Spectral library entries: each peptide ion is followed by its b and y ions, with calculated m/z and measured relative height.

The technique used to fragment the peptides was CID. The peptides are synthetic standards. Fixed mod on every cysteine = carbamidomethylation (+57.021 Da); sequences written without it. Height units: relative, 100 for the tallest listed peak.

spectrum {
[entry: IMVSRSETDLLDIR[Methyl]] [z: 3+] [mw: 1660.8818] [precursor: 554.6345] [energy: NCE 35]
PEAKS
189.135/1 y1
245.132/10 b2
302.219/16 y2
344.200/2 b3
402.208/2 b7++
417.246/16 y3
430.248/2 y7++
452.731/3 b8++
510.245/11 b9++
530.330/19 y4
538.285/2 y9++
566.787/7 b10++
587.333/1 b5
616.336/2 y10++
623.329/9 b11++
643.414/5 y5
659.852/17 y11++
674.365/1 b6
680.842/15 b12++
709.386/100 y12++
758.441/3 y6
774.906/20 y13++
803.408/3 b7
859.488/2 y7
904.456/1 b8
1019.483/4 b9
1132.567/2 b10
}

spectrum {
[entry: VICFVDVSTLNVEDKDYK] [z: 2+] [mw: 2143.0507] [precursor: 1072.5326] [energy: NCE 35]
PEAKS
310.176/9 y2
373.190/11 b3
425.203/9 y3
520.259/15 b4
553.298/25 y4
619.327/13 b5
656.325/2 y11++
668.325/14 y5
705.859/2 y12++
734.354/25 b6
763.373/4 y13++
797.368/20 y6
812.907/6 y14++
833.423/19 b7
860.435/3 b15++
886.441/14 y15++
896.436/15 y7
917.948/3 b16++
920.455/6 b8
966.456/62 y16++
999.480/5 b17++
1010.479/54 y8
1021.502/2 b9
1022.998/6 y17++
1123.563/21 y9
1134.586/6 b10
1224.611/30 y10
1248.629/4 b11
1311.643/100 y11
1347.698/12 b12
1410.711/54 y12
1476.740/2 b13
1525.738/56 y13
1591.767/5 b14
1624.807/22 y14
1719.862/2 b15
1771.875/8 y15
1834.889/42 b16
1931.906/2 y16
1997.953/5 b17
}

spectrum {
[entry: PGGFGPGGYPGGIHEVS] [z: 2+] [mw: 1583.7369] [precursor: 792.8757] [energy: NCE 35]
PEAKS
359.171/3 b4
398.203/2 y8++
416.193/5 b5
471.220/7 y4
513.246/1 b6
536.757/2 y11++
570.267/1 b7
584.304/1 y5
585.283/2 y12++
613.794/3 y13++
626.299/20 b14++
627.289/10 b8
641.325/2 y6
687.328/5 y14++
690.820/97 b15++
698.347/4 y7
715.839/2 y15++
740.354/100 b16++
744.349/2 y16++
795.400/2 y8
887.405/3 b10
944.426/2 b11
958.463/5 y9
1001.448/2 b12
1015.484/4 y10
1072.506/3 y11
1114.532/16 b13
1169.559/14 y12
1226.580/13 y13
1251.591/4 b14
}

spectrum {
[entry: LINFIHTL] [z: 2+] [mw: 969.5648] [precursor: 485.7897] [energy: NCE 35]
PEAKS
227.175/29 b2
233.150/3 y2
341.218/11 b3
370.208/9 y3
372.706/4 y6++
420.242/13 b7++
429.248/7 y7++
601.371/4 b5
630.361/14 y5
738.430/3 b6
744.404/100 y6
839.477/4 b7
857.488/3 y7
}

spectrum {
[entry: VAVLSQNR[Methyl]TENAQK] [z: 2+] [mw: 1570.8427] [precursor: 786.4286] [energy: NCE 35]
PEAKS
270.181/9 b3
275.171/5 y2
346.208/11 y3
383.265/3 b4
430.733/3 y7++
460.251/32 y4
470.297/6 b5
492.285/2 b9++
551.784/5 y9++
556.807/4 b10++
589.294/13 y5
595.300/23 y10++
598.356/8 b6
613.828/19 b11++
649.347/40 b12++
651.842/22 y11++
690.342/36 y6
701.376/57 y12++
712.399/8 b7
713.376/7 b13++
736.894/24 y13++
860.458/17 y7
882.516/31 b8
974.501/27 y8
983.563/33 b9
1102.560/14 y9
1112.606/100 b10
1189.592/72 y10
1226.649/32 b11
1297.686/93 b12
1302.676/20 y11
1401.745/1 y12
1425.745/55 b13
}

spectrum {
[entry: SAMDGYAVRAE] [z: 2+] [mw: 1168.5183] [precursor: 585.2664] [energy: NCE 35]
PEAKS
219.098/11 y2
290.117/4 b3
375.199/100 y3
405.144/17 b4
462.165/9 b5
474.267/53 y4
476.221/20 b9++
506.232/64 y9++
511.740/15 b10++
541.750/3 y10++
545.304/73 y5
625.229/27 b6
696.266/24 b7
708.367/22 y6
765.389/45 y7
795.334/50 b8
880.416/41 y8
951.435/38 b9
1011.456/12 y9
1022.472/14 b10
}

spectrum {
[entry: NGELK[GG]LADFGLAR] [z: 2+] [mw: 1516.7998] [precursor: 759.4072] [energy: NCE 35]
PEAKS
246.156/8 y2
301.114/14 b3
359.240/5 y3
414.198/7 b4
416.262/25 y4
552.812/9 y9++
563.330/64 y5
580.291/5 b10++
609.354/30 y10++
656.336/37 b5
672.351/2 b12++
673.875/8 y11++
678.357/54 y6
702.386/65 y12++
749.394/65 y7
769.420/13 b6
840.457/24 b7
862.478/100 y8
955.484/28 b8
1102.553/11 b9
1104.616/37 y9
1159.574/2 b10
1217.700/13 y10
1272.658/7 b11
1343.695/9 b12
1346.743/1 y11
}

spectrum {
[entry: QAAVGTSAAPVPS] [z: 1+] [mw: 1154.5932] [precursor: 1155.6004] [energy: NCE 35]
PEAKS
370.208/3 b4
399.224/6 y4
470.261/6 y5
528.278/3 b6
541.298/3 y6
615.310/3 b7
628.330/4 y7
686.347/12 b8
729.378/3 y8
757.384/73 b9
786.399/8 y9
854.437/3 b10
885.468/9 y10
953.505/100 b11
956.505/6 y11
1050.558/5 b12
}

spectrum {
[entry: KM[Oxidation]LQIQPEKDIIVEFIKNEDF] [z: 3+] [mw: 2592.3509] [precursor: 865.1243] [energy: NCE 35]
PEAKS
389.222/4 b3
524.199/8 y4
570.782/4 y9++
614.324/36 b10++
630.364/24 b5
652.294/52 y5
670.866/48 b11++
727.408/72 b12++
741.380/20 y12++
758.423/68 b6
765.378/44 y6
776.942/80 b13++
805.427/36 y13++
841.463/64 b14++
912.446/56 y7
914.997/64 b15++
918.475/28 y15++
971.540/100 b16++
982.504/4 y16++
984.518/16 b8
1035.587/36 b17++
1039.046/12 y17++
1041.489/56 y8
1092.609/16 b18++
1103.076/4 y18++
1112.613/8 b9
1140.557/68 y9
1157.130/80 b19++
1159.618/12 y19++
1214.643/92 b20++
1233.135/48 y20++
1253.641/32 y10
1366.725/8 y11
}

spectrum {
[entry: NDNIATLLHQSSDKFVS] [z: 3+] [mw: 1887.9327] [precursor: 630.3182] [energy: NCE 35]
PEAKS
230.077/12 b2
344.120/15 b3
352.187/1 y3
449.219/1 y8++
457.204/22 b4
480.282/2 y4
517.749/13 y9++
528.241/8 b5
560.791/2 b10++
574.291/14 y10++
595.309/22 y5
604.307/3 b11++
681.357/41 y12++
682.341/10 y6
705.336/7 b13++
716.875/100 y13++
742.373/2 b7
769.373/5 y7
773.417/24 y14++
830.439/91 y15++
842.918/18 b15++
855.457/2 b8
887.952/8 y16++
892.452/53 b16++
897.431/2 y8
}

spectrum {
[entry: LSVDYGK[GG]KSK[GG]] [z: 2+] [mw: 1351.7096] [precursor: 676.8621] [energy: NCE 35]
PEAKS
201.123/4 b2
261.156/22 y1
300.192/4 b3
348.188/33 y2
388.225/5 y5++
415.219/28 b4
469.756/38 y6++
476.283/53 y3
503.272/1 b8++
527.270/44 y7++
546.788/3 b9++
576.804/90 y8++
578.282/14 b5
620.320/100 y9++
635.304/3 b6
718.421/26 y4
775.442/97 y5
877.441/37 b7
938.505/81 y6
1005.536/22 b8
1053.532/42 y7
1092.568/22 b9
1152.601/6 y8
1239.633/1 y9
}

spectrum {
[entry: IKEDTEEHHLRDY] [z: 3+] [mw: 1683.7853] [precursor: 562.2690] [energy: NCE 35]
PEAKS
182.081/4 y1
227.108/3 y3++
242.186/8 b2
297.108/8 y2
352.180/11 y5++
371.229/4 b3
420.709/13 y6++
453.209/8 y3
485.230/11 y7++
486.256/8 b4
491.727/5 b8++
549.752/3 y8++
566.293/5 y4
587.304/4 b5
600.276/17 y9++
657.789/16 y10++
694.849/3 b11++
703.352/16 y5
716.346/5 b6
722.310/100 y11++
752.363/4 b12++
786.358/33 y12++
840.411/4 y6
845.389/4 b7
969.454/1 y7
982.448/3 b8
}